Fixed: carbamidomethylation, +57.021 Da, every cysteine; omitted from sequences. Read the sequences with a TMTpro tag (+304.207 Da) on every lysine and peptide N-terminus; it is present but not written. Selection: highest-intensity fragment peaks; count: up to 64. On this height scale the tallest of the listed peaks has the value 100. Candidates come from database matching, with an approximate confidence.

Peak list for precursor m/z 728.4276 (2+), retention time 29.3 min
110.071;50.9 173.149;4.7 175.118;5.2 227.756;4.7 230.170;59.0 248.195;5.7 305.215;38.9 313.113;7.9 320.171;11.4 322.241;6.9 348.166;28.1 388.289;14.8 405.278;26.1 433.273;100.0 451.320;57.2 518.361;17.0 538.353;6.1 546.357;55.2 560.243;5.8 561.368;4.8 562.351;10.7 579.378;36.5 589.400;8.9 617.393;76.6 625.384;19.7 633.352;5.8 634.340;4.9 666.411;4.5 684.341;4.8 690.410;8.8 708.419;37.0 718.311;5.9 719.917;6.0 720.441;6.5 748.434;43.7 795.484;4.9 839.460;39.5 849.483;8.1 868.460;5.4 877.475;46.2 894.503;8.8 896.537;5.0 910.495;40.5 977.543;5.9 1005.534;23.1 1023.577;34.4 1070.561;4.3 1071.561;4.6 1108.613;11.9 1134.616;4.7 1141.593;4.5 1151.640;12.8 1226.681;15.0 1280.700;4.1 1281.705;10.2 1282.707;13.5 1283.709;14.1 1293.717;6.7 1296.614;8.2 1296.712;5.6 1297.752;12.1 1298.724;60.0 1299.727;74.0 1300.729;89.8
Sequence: QLAMEQK 99%
Mods: only the fixed ones | Monoisotopic mass: 1454.8412 Da | Share of listed intensity explained: 53% | Bonds covered: 6 of 6 | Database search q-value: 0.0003 | Protein: Dachshund homolog 1 (DACH1, Q9UI36) | Protein positions: 667-673 | Order not fixed by the main ion series: none
Assignments: 433.273: b1, 617.393: b3, 451.320: y1, 546.357: b2, 877.475: b5, 748.434: b4, 910.495: y5, 839.460: y4, 305.215: intact tag, 708.419: y3, 579.378: y2, 1023.577: y6, 405.278: a1, 1005.534: b6, 518.361: a2, 562.351: y2-NH3, 589.400: a3, 690.410: y3-H2O, 849.483: a5, 720.441: a4, 719.917: parent-NH3^2, 977.543: a6, 561.368: y2-H2O

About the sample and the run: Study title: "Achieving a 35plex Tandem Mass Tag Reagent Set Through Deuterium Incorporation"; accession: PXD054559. Species sampled: Homo sapiens. Sample conditions: material: cells. Proteins were digested with trypsin. The peptide ions were fragmented by HCD.